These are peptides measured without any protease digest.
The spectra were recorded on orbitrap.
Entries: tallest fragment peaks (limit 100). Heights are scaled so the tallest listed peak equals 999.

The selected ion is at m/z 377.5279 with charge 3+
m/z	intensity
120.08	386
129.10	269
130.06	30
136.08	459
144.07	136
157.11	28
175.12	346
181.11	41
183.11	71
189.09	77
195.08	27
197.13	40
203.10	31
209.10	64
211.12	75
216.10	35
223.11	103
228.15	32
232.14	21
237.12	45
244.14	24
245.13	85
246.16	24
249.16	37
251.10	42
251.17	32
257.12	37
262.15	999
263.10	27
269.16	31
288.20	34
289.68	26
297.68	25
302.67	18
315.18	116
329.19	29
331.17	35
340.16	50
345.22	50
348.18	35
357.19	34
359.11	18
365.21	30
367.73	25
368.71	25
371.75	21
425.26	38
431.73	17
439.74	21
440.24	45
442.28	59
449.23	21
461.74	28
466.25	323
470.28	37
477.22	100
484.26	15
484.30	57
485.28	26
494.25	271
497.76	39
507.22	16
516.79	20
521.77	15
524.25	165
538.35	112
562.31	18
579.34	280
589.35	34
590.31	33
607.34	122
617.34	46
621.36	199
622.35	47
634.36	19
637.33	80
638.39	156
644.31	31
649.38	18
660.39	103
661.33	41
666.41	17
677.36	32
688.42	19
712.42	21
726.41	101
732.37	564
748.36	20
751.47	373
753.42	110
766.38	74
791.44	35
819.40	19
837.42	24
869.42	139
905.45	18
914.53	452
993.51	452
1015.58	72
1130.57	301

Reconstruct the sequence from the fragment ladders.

The 3+ precursor at m/z 377.5279 corresponds to a neutral mass of 1129.562 Da.

The y-ion series, read from the C-terminus, with a start of 19.018 (water plus a proton):
y1 175.12: +156.10 = R
y2 262.15: +87.03 = S
y4 524.25: +262.10 = possibly D + F, or M + M
y5 637.33: +113.08 = L/I
y6 766.38: +129.05 = E
y8 993.51: +227.13 = possibly A + R, or L/I + N, or Q + V
From the end of the y ladder to the whole peptide (MH+): 137.06 = H

b series (read from the N-terminus; start 1.007, a proton):
b2 209.10: +208.09 = possibly A + H
b3 365.21: +156.11 = R
b4 494.25: +129.04 = E
b5 607.34: +113.09 = L/I
b7 869.42: +262.08 = possibly D + F, or D + M(+15.99), or M + M
Between the last b ion and the whole peptide (MH+ - H2O): 243.14 = possibly D + K, or R + S

b 209.10 plus y 993.51 differs from the neutral mass plus two protons by 71.03 = A

Reading, N- to C-terminus: HAREL<gap 262.08>SR (unresolved stretches are given as masses). L stands for leucine or isoleucine, which have the same mass.

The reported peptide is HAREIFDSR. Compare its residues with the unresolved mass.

262.08 Da is FD, whose residues add up to 262.095.
Peptide mass: 1129.563 Da (calculated).

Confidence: secure
Peak assignments:
mz,ion
120.08,imm. F
157.11,y1-18
175.12,y1
181.11,a2
183.11,b3^2
209.10,b2
244.14,y2-18
245.13,y2-17
262.15,y2
348.18,b3-17
357.19,int ARE
365.21,b3
461.74,y7^2
466.25,a4
470.28,int AREI
477.22,b4-17
494.25,b4
507.22,y4-17
524.25,y4
579.34,a5
590.31,b5-17
607.34,b5
637.33,y5
748.36,y6-18
766.38,y6
869.42,b7
905.45,y7-17
993.51,y8
1130.57,p